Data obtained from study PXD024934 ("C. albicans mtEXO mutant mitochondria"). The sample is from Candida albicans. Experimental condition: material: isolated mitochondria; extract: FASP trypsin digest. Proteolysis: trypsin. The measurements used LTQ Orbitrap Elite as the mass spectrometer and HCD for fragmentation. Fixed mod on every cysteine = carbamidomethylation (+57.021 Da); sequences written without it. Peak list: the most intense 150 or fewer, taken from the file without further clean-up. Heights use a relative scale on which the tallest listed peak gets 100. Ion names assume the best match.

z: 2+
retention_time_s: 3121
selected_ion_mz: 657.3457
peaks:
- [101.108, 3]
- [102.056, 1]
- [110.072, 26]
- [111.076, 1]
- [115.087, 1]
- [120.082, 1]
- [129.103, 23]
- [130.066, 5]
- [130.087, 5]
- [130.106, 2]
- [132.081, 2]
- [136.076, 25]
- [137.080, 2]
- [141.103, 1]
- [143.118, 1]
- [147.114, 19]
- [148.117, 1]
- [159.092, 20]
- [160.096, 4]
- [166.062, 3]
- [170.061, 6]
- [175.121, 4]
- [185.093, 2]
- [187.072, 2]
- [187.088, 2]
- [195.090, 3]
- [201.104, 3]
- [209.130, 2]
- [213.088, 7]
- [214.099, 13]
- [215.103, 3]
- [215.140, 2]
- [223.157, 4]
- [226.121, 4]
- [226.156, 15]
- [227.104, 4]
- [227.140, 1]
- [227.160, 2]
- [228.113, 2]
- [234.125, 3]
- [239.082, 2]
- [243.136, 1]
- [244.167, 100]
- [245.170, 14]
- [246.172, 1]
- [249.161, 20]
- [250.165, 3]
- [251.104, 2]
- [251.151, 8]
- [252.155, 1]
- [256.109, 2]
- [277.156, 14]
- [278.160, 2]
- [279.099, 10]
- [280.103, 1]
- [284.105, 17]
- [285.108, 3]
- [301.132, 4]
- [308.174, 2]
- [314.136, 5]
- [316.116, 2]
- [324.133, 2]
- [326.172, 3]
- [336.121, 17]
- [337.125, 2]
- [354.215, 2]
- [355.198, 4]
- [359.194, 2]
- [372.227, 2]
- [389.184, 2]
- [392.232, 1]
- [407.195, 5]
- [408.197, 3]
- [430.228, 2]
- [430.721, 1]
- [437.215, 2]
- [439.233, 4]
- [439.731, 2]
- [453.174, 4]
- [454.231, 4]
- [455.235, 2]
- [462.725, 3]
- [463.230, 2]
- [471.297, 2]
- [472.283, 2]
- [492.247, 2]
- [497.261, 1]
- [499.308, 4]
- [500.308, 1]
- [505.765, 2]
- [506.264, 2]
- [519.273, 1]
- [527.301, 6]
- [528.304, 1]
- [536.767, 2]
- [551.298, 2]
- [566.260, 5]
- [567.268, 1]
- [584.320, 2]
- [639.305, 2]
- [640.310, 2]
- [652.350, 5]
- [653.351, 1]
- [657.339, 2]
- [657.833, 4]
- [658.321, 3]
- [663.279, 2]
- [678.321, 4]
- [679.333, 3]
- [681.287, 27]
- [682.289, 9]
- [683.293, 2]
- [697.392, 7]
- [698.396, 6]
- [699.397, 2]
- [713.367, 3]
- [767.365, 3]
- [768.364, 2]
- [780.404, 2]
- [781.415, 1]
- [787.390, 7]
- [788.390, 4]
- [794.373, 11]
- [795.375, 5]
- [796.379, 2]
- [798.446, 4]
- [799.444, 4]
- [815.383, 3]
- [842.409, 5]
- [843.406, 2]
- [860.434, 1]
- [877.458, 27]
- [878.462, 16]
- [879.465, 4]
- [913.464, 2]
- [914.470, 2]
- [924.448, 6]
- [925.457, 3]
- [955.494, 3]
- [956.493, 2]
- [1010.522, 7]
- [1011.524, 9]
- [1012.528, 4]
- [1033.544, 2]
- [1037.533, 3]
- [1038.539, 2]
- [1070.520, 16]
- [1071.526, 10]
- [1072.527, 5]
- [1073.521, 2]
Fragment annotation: 147.114 [y1 +K] | 244.167 [y2 +P] | 359.194 [y3 +D] | 472.283 [y4 +I] | 787.390 [y7 +GEE] | 924.448 [y8 +H] | 462.725 [y8²⁺] | 1037.533 [y9 +I] | 519.273 [y9²⁺] | 277.156 [b2 +YI] | 527.301 [b4 +IH] | 584.320 [b5 +G] | 713.367 [b6 +E] | 842.409 [b7 +E] | 955.494 [b8 +I] | 1070.520 [b9 +D] | 129.103 [y1-H2O] | 130.087 [y1-NH3] | 226.156 [y2-H2O] | 227.140 [y2-NH3] | 372.227 [b3-H2O] | 249.161 [a2] | 499.308 [a4] | 185.093 [int DP-CO] | 187.072 [int GE] | 195.090 [int HG] | 213.088 [int DP] | 215.140 [int EI-CO] | 223.157 [int IH-CO] | 243.136 [int EI] | 251.151 [int IH] | 308.174 [int IHG] | 316.116 [int GEE] | 324.133 [int HGE] | 326.172 [int IDP] | 437.215 [int IHGE] | 453.174 [int HGEE] | 101.108 [imm K] | 102.056 [imm E] | 110.072 [imm H] | 136.076 [imm Y] | 111.076 [imm H+i] | 130.106 [y1-H2O+i] | 137.080 [imm Y+i] | 148.117 [y1+i] | 227.160 [y2-H2O+i] | 245.170 [y2+i] | 246.172 [y2+2i] | 250.165 [a2+i] | 252.155 [int IH+i] | 278.160 [b2+i] | 463.230 [y8²⁺+i] | 500.308 [a4+i] | 528.304 [b4+i] | 788.390 [y7+i] | 843.406 [b7+i] | 925.457 [y8+i] | 956.493 [b8+i] | 1038.539 [y9+i] | 1071.526 [b9+i] | 1072.527 [b9+2i] | 1073.521 [b9+3i]
Candidate peptides: {"YIIHGEEIDPK": 0.99}
Elemental formula: C60H92N14O19; Monoisotopic mass: 1312.6663 Da; Cleavages seen: 9 of 10; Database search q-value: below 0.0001; Neutral mass: 1312.677 Da
Likely also present: YDGVPQTAAAYR, 2+, precursor 656.33. Ions: 175.121 [y1] | 279.099 [b2] | 336.121 [b3] | 551.298 [y5] | 652.350 [y6] | 780.404 [y7] | 877.458 [y8] | 1033.544 [y10]